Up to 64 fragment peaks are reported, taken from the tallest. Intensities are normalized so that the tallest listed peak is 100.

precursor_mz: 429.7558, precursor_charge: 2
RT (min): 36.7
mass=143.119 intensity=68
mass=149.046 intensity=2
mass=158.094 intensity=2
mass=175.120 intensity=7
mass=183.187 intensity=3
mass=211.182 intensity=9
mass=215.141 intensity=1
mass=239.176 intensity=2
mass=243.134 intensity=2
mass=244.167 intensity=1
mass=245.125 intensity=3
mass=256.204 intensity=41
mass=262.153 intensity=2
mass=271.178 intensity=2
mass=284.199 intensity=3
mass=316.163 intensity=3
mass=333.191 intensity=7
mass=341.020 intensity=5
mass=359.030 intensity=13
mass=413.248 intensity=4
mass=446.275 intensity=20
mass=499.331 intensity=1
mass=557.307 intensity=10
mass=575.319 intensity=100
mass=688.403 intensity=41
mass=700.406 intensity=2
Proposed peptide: [+57.0215]-LIEIASR (80%); alternatively [+57.0215]-LLELASR (10%)
The sequence fits with Ile and with Leu.
Neutral mass: 857.497 Da
Explained peaks under the best match:
  143.119 a1
  158.094 y1-NH3
  175.120 y1
  215.141 internal IE-CO
  243.134 internal IE
  245.125 y2-NH3
  256.204 a2
  262.153 y2
  284.199 b2
  316.163 y3-NH3
  333.191 y3
  446.275 y4
  557.307 y5-H2O
  575.319 y5
  688.403 y6

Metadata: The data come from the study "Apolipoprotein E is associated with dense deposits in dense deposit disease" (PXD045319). The origin of the sample is Homo sapiens. Experimental condition: material: laser-microdissected glomeruli (FFPE kidney biopsy); clinical group: C3 glomerulonephritis. The protein sample was treated with trypsin for digestion.